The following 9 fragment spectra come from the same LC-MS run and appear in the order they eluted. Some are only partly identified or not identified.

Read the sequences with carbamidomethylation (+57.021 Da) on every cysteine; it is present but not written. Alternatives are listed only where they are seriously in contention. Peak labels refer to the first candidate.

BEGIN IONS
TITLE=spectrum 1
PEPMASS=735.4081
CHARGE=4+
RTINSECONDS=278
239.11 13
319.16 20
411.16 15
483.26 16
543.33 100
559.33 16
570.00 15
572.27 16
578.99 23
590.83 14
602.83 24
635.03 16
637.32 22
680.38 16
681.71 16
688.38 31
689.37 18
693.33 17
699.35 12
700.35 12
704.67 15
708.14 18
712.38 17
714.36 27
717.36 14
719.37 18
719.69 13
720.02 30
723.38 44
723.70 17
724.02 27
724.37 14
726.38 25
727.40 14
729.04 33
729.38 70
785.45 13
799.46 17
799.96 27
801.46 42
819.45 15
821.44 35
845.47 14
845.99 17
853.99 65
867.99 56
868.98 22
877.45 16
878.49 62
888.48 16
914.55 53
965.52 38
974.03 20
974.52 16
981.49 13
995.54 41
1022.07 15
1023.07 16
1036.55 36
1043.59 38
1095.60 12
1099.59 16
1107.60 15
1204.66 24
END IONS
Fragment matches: 543.33 [y5]; 680.38 [y6]; 878.49 [y8]; 965.52 [y9]; 483.26 [y9 2+]; 1036.55 [y10]; 1107.60 [y11]; 1204.66 [y12]; 602.83 [y12 2+]; 995.54 [y19 2+]; 637.32 [b6]; 319.16 [b6 2+]; 821.44 [b8]; 799.46 [b15 2+]; 867.99 [b16 2+]; 578.99 [b16 3+]; 635.03 [b18 3+]; 726.38 [y14-H2O 2+]; 1022.07 [b20-H2O 2+]; 799.96 [b15 2+ 13C]
Sequence: RGHSAQIAKPIRPGQHPAASPTHPSAIR [probable, 90%]
PTMs: none
Calculated mass: 2937.5910 Da
Share of listed intensity explained: 39%

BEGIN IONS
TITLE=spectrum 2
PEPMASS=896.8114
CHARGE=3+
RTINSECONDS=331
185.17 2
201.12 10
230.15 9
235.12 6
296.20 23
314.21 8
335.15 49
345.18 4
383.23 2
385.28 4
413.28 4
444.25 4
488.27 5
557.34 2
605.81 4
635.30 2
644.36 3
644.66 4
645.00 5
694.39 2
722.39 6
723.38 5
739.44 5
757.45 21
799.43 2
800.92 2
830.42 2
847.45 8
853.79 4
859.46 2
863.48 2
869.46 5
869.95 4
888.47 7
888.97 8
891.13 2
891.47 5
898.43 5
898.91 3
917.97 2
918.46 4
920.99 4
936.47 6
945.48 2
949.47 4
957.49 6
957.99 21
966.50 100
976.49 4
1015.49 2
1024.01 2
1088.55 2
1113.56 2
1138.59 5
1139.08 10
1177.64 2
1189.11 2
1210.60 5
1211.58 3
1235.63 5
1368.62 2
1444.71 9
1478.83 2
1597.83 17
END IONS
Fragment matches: 335.15 [y2]; 635.30 [y5]; 847.45 [y7]; 976.49 [y8]; 1113.56 [y9]; 1210.60 [y10]; 605.81 [y10 2+]; 1444.71 [y12]; 800.92 [y13 2+]; 917.97 [y15 2+]; 966.50 [y16 2+]; 1024.01 [y17 2+]; 1138.59 [y19 2+]; 201.12 [b2]; 314.21 [b3]; 413.28 [b4]; 757.45 [b7]; 1478.83 [b13]; 1177.64 [b21 2+]; 830.42 [y7-NH3]; 957.49 [y16-H2O 2+]; 957.99 [y16-NH3 2+]; 1015.49 [y17-NH3 2+]; 1235.63 [y21-H2O 2+]; 296.20 [b3-H2O]; 739.44 [b7-H2O]; 385.28 [a4]; 891.13 [parent-NH3 3+]; 230.15 [int TK]; 235.12 [int PH]; 345.18 [int TKD]; 444.25 [int VTKD]; 488.27 [int PPHR]; 722.39 [int PPHRPH]; 891.47 [parent-NH3 3+ 13C]; 918.46 [y15 2+ 13C]
Sequence: ISLVTKDPPHRPHPHELVGKDCR [secure, 99%]
PTMs: only the fixed ones
Calculated mass: 2687.4078 Da
Share of listed intensity explained: 75%

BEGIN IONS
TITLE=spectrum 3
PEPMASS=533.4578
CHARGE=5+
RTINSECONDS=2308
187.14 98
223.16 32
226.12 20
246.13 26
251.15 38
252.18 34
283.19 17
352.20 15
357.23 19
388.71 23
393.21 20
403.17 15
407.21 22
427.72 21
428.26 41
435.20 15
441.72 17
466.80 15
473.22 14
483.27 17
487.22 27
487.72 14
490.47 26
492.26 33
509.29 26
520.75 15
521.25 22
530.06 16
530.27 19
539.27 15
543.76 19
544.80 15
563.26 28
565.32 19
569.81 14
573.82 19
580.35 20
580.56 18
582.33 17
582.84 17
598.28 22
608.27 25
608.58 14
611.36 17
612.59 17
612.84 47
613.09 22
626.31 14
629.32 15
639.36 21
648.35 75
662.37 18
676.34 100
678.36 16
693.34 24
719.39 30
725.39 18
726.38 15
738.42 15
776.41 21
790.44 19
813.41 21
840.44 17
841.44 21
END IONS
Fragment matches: 492.26 [y4]; 629.32 [y5]; 726.38 [y6]; 427.72 [y8 2+]; 520.75 [y10 2+]; 435.20 [b3]; 563.26 [b5]; 676.34 [b6]; 813.41 [b7]; 407.21 [b7 2+]; 487.22 [b8 2+]; 543.76 [b9 2+]; 608.27 [b10 2+]; 693.34 [b12 2+]; 357.23 [y3-CH4SO]; 428.26 [y4-CH4SO]; 565.32 [y5-CH4SO]; 662.37 [y6-CH4SO]; 719.39 [y7-CH4SO]; 790.44 [y8-CH4SO]; 648.35 [a6]; 530.06 [parent-NH3 5+]; 226.12 [int AGP]; 403.17 [int CLE]
Sequence: YRDAGLHCLELGHTGEAGPHAM[Oxidation]VR [secure, 99%]
PTMs: oxidation on M22
Calculated mass: 2662.2493 Da
Share of listed intensity explained: 42%

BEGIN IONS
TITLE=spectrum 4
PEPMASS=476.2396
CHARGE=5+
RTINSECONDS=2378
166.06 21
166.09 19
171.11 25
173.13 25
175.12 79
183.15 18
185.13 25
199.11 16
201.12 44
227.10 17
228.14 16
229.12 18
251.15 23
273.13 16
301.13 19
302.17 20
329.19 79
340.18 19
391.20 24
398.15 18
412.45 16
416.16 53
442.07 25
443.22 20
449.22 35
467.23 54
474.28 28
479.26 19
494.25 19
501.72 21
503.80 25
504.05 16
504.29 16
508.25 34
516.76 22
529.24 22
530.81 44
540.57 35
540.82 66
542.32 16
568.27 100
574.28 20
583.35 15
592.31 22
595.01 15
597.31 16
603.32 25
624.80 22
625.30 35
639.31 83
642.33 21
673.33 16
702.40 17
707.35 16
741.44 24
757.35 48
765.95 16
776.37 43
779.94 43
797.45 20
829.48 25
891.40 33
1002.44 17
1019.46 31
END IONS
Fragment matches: 175.12 [y1]; 467.23 [y3]; 568.27 [y4]; 639.31 [y5]; 776.37 [y6]; 891.40 [y7]; 1019.46 [y8]; 574.28 [y9 2+]; 624.80 [y10 2+]; 673.33 [y11 2+]; 449.22 [y11 3+]; 625.30 [y15 3+]; 391.20 [b3]; 504.29 [b4]; 516.76 [b8 2+]; 1002.44 [y8-NH3]; 501.72 [y8-NH3 2+]; 508.25 [b8-NH3 2+]; 416.16 [int HYD]; 479.26 [int DIIH]; 529.24 [int IHYD]; 707.35 [int PTKQDH]
Sequence: FKDIIHYDPTKQDHATYER [secure, 99%]
PTMs: none
Calculated mass: 2376.1499 Da
Share of listed intensity explained: 43%

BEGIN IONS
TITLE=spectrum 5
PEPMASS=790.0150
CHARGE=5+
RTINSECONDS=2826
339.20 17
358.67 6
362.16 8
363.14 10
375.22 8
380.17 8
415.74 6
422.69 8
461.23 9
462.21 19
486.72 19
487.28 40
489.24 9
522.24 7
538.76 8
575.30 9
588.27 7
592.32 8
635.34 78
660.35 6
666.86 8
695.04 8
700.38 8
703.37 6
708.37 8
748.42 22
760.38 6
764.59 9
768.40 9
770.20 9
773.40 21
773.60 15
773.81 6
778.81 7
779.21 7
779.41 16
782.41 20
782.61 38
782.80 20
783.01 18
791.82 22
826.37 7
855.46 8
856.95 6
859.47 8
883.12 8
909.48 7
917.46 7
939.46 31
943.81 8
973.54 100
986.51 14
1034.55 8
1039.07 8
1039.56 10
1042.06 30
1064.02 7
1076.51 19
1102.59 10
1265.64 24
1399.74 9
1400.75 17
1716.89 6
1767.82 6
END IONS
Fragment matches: 375.22 [y3]; 635.34 [y5]; 748.42 [y6]; 973.54 [y8]; 487.28 [y8 2+]; 1102.59 [y9]; 1265.64 [y10]; 380.17 [b3]; 592.32 [b5]; 859.47 [y7-NH3]; 362.16 [b3-H2O]; 363.14 [b3-NH3]; 461.23 [b4-H2O]; 462.21 [b4-NH3]; 575.30 [b5-NH3]; 415.74 [b7-H2O 2+]; 339.20 [int PQL]; 489.24 [int PYVE]
Sequence: QNHVLKQPAVSHPGHRPDKEPNLTYEPQLPYVEK [uncertain, 60%]

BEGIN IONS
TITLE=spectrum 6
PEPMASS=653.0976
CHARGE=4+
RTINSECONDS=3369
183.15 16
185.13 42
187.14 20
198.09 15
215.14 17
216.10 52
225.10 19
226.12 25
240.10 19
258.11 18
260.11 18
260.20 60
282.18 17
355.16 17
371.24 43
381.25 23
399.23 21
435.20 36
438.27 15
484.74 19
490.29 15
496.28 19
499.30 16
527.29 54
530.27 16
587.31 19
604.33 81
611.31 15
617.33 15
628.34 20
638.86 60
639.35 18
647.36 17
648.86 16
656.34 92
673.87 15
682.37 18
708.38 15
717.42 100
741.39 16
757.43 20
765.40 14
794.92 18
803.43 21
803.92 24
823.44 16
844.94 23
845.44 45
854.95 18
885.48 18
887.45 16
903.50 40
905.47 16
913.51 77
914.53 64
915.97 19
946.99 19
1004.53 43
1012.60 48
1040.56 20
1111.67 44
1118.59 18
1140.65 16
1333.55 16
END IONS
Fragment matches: 260.20 [y2]; 490.29 [y4]; 604.33 [y5]; 717.42 [y6]; 903.50 [y7]; 1004.53 [y8]; 1118.59 [y9]; 399.23 [b3]; 527.29 [b4]; 656.34 [b5]; 638.86 [b10 2+]; 682.37 [b11 2+]; 803.43 [b13 2+]; 946.99 [b15 2+]; 587.31 [y5-NH3]; 885.48 [y7-H2O]; 673.87 [b11-NH3 2+]; 794.92 [b13-NH3 2+]; 844.94 [b14-H2O 2+]; 845.44 [b14-NH3 2+]; 371.24 [a3]; 628.34 [a5]; 198.09 [int SQ-H2O]; 216.10 [int SQ]; 225.10 [int HS]; 240.10 [int EQ-H2O]; 258.11 [int EQ]; 803.92 [b13 2+ 13C]
Sequence: RLEQEKELLHSQNTWLNTELK [secure, 99%]
PTMs: none
Calculated mass: 2608.3609 Da
Share of listed intensity explained: 54%

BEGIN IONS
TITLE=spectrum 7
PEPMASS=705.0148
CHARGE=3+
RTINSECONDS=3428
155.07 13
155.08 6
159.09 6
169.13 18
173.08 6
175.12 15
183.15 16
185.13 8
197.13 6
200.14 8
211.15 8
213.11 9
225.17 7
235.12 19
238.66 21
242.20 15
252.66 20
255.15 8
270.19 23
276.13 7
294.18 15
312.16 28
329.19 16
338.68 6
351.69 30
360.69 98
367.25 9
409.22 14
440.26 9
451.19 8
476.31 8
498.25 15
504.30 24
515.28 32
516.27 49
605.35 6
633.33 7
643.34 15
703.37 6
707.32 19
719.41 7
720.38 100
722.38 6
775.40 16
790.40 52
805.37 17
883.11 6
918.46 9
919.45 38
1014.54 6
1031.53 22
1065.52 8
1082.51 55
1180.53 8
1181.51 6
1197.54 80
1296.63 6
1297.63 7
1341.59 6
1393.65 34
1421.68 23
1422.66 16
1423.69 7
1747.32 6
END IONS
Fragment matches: 175.12 [y1]; 329.19 [y3]; 515.28 [y4]; 643.34 [y5]; 790.40 [y6]; 919.45 [y7]; 1082.51 [y8]; 1197.54 [y9]; 1296.63 [y10]; 1393.65 [y11]; 805.37 [y13 2+]; 270.19 [b2]; 367.25 [b3]; 504.30 [b4]; 252.66 [b4 2+]; 605.35 [b5]; 720.38 [b6]; 360.69 [b6 2+]; 409.22 [b7 2+]; 1031.53 [b9]; 516.27 [b9 2+]; 255.15 [y2-NH3]; 498.25 [y4-NH3]; 294.18 [b5-H2O 2+]; 351.69 [b6-H2O 2+]; 242.20 [a2]; 476.31 [a4]; 155.08 [int GP]; 169.13 [int PV-CO]; 183.15 [int IP-CO]; 197.13 [int PV]; 211.15 [int IP]; 235.12 [int PH]; 276.13 [int FQ]; 312.16 [int DPV]; 451.19 [int PHTD]; 159.09 [imm. W]; 1297.63 [y10 13C]
Sequence: RIPHTDPVDYEFQWGPR [secure, 99%]
PTMs: none
Calculated mass: 2112.0177 Da
Share of listed intensity explained: 79%

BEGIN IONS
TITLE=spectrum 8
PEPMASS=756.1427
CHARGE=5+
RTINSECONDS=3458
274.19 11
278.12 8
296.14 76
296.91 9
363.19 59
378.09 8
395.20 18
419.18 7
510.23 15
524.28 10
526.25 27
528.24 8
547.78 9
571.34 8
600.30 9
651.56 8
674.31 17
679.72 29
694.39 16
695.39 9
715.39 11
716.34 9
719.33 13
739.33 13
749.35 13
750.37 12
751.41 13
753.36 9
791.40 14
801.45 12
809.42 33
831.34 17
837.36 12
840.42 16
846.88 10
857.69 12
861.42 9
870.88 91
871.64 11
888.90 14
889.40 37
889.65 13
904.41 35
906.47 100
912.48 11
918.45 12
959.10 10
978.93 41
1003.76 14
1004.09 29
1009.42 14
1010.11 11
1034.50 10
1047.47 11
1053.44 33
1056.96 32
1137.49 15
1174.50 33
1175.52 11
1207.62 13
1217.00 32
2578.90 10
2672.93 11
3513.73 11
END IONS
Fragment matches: 363.19 [y3]; 526.25 [y4]; 904.41 [y7]; 870.88 [y13 2+]; 978.93 [y15 2+]; 1056.96 [y17 2+]; 1217.00 [y19 2+]; 1009.42 [y24 3+]; 296.14 [b3]; 395.20 [b4]; 510.23 [b5]; 751.41 [b7]; 547.78 [b10 2+]; 1207.62 [b11]; 278.12 [b3-H2O]; 378.09 [int CCG]
Sequence: SHAVDKIQNTLHCCGVTDYRDWTDTNYYSEK [probable, 90%]
PTMs: only the fixed ones
Calculated mass: 3775.6631 Da
Share of listed intensity explained: 39%

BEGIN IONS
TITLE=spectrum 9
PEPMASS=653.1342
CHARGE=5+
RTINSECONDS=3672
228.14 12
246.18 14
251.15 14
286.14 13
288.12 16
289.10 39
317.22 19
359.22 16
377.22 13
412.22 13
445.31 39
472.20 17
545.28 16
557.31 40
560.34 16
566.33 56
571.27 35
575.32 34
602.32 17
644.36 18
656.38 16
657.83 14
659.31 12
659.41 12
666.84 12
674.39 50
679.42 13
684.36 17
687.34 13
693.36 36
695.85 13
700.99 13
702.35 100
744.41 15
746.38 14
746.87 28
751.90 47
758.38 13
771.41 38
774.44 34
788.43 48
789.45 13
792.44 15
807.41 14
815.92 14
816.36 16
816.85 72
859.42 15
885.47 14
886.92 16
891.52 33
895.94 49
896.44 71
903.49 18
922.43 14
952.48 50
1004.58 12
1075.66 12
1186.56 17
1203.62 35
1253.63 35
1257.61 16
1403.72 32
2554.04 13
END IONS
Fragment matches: 246.18 [y2]; 317.22 [y3]; 445.31 [y4]; 560.34 [y5]; 659.41 [y6]; 774.44 [y7]; 903.49 [y8]; 1203.62 [y11]; 602.32 [y11 2+]; 666.84 [y12 2+]; 1403.72 [y13]; 702.35 [y13 2+]; 751.90 [y14 2+]; 815.92 [y15 2+]; 895.94 [y16 2+]; 952.48 [y17 2+]; 896.44 [y25 3+]; 377.22 [b3]; 575.32 [b5]; 674.39 [b6]; 788.43 [b7]; 885.47 [b8]; 657.83 [y12-H2O 2+]; 693.36 [y13-H2O 2+]; 886.92 [y16-H2O 2+]; 557.31 [b5-H2O]; 656.38 [b6-H2O]; 771.41 [b7-NH3]; 807.41 [b15-H2O 2+]; 228.14 [int QV]; 286.14 [int PST]; 288.12 [int TGE]; 289.10 [int CQ]; 412.22 [int PTVN]; 472.20 [int PSTGE]; 571.27 [int PSTGEV]
Sequence: KTFPTVNPSTGEVICQVAEGDKEDVDKAVK [secure, 99%]
PTMs: only the fixed ones
Calculated mass: 3260.6235 Da
Share of listed intensity explained: 66%

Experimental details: The sample is from Homo sapiens. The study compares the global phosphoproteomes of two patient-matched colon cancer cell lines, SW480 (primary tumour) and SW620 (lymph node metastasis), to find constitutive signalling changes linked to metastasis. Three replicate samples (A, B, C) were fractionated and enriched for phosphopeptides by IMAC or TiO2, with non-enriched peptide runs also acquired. Sample details: material: cultured colon cancer cells; method: Q Exactive LC-MS/MS. enzyme=trypsin. Fragment ions were generated by HCD.